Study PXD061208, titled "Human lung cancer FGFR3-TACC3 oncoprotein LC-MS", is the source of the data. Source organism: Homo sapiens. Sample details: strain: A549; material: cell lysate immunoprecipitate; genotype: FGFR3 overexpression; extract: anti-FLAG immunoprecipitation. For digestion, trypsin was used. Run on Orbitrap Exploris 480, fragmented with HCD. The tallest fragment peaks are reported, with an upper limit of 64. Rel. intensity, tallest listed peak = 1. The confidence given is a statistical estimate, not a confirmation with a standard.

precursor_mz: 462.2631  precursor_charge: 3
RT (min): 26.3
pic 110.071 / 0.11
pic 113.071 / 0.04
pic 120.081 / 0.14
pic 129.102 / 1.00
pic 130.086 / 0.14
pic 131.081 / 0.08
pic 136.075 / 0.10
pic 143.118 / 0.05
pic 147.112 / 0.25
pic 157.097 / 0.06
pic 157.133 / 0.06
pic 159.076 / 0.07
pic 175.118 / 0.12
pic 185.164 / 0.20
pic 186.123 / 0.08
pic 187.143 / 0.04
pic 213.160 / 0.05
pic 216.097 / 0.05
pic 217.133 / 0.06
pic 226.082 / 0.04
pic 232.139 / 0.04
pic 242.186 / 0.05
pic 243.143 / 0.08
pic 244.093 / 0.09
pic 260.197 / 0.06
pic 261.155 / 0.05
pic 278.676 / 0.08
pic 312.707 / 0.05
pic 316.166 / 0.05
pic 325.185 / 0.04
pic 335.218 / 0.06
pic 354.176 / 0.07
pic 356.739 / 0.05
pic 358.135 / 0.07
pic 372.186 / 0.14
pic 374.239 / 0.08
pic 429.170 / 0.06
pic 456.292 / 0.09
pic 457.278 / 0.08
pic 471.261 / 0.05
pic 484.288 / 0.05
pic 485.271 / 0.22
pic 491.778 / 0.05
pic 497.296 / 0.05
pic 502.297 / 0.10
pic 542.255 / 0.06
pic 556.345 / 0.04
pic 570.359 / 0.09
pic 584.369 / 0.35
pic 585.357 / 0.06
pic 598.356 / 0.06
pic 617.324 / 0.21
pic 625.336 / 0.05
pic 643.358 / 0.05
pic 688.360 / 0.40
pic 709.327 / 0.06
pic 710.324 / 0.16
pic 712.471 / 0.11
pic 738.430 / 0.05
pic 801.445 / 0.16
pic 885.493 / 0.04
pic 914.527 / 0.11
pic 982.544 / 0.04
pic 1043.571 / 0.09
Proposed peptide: VGGKELLADQNLK
How sure: 0.99
Close rivals: -
Modified residues: none; Formula: C60H105N17O20; Theoretical neutral mass: 1383.7722 Da; Share of listed intensity explained: 54%; Cleavages seen: 11 of 12; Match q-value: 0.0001; Taxon: Homo sapiens; Observed mass: 1383.767 Da
Fragment ions: 129.102 [a2] | 130.086 [y1-NH3] | 147.112 [y1] | 157.097 [b2] | 186.123 [a3] | 216.097 [int(DQ-CO)] | 242.186 [y2-H2O] | 243.143 [int(GGK)] | 244.093 [int(DQ)] | 260.197 [y2] | 325.185 [b4-NH3] | 358.135 [int(DQN)] | 372.186 [int(GGKE)] | 374.239 [y3] | 429.170 [int(ADQN)] | 484.288 [y4-H2O] | 485.271 [y4-NH3] | 502.297 [y4] | 617.324 [y5] | 643.358 [y12++] | 688.360 [y6] | 801.445 [y7] | 914.527 [y8] | 1043.571 [y9]